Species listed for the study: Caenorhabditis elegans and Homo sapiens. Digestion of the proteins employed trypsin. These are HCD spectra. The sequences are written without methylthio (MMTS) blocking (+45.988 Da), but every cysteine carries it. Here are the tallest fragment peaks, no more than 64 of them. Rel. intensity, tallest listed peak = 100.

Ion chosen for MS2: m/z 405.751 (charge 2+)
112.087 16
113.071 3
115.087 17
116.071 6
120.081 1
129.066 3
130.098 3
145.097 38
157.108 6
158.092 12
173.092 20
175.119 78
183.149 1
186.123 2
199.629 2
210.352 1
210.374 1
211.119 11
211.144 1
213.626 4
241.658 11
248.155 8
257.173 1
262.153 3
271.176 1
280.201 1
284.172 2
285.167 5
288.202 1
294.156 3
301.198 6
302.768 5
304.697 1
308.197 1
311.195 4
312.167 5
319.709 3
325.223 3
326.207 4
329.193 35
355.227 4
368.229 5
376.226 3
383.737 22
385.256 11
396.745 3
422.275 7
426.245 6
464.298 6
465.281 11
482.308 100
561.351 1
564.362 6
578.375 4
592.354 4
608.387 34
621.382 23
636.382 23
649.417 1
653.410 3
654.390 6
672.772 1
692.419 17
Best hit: TARPPLR
Confidence in the match: almost certain, 99%
Other possibilities: -
Elemental formula: C35H63N13O9
Theoretical neutral mass: 809.4872 Da
Share of listed intensity explained: 78%
Precursor neutral mass: 809.487 Da
Residues the ladder does not order: none
Fragment assignments: 112.087: imm. R-NH3; 145.097: a2; 157.108: y1-H2O; 158.092: y1-NH3; 173.092: b2; 175.119: y1; 183.149: internal PL-CO; 211.144: internal PL; 213.626: b4 2+; 241.658: y4 2+; 262.153: b5 2+; 271.176: y2-NH3; 288.202: y2; 301.198: a3; 308.197: internal PPL; 311.195: y5-NH3 2+; 312.167: b3-NH3; 319.709: y5 2+; 329.193: b3; 355.227: y6 2+; 368.229: y3-NH3; 385.256: y3; 396.745: prec-H2O 2+; 426.245: b4; 464.298: y4-H2O; 465.281: y4-NH3; 482.308: y4; 608.387: a6; 621.382: y5-NH3; 636.382: b6; 692.419: y6-NH3